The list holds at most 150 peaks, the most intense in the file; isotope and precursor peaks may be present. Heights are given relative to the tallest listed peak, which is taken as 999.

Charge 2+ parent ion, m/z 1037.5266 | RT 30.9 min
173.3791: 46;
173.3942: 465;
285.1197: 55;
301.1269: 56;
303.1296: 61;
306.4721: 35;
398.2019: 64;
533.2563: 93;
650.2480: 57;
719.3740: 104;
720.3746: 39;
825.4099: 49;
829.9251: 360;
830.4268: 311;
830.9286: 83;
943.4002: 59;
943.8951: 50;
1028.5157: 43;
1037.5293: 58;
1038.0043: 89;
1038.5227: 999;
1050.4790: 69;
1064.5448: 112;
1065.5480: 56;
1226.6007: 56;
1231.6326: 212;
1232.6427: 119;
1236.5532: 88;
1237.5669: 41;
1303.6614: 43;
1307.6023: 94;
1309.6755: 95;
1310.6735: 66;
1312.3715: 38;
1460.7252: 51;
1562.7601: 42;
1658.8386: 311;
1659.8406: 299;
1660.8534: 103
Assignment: SGGTIPTGTAPSSQLPQAFEK
Match confidence: high, 90%
Modifications: none
Chemical formula: C90H144N24O32
Mass error: +0.4 ppm
Bonds covered: 5 of 20
Taxon: Ferrimicrobium acidiphilum
Termini: one end was not made by the enzyme
Order taken from the database: S1-T4, P6-T7, G8-A10, P11-L15, P16-K21
What each peak is:
mz,ion
719.3740,y6+
1231.6326,y11+
1460.7252,y14+
1658.8386,y16+
829.9251,y16++
303.1296,b4+
285.1197,b4-H2O+
398.2019,b5-H2O+
825.4099,b10-H2O+
1028.5157,p-H2O++
1037.5293,p++
720.3746,y6+ isotope
830.4268,y16++ isotope
830.9286,y16++ 2nd isotope
1232.6427,y11+ isotope
1659.8406,y16+ isotope
1660.8534,y16+ 2nd isotope

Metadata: Sample species: Ferrimicrobium acidiphilum DSM 19497. Experimental condition: run type: fraction series; strain: DSM 19497; material: cells; fraction: basic reverse phase fraction 08. Protein digestion was performed with trypsin. Recorded with HCD fragmentation (instrument: Orbitrap Fusion).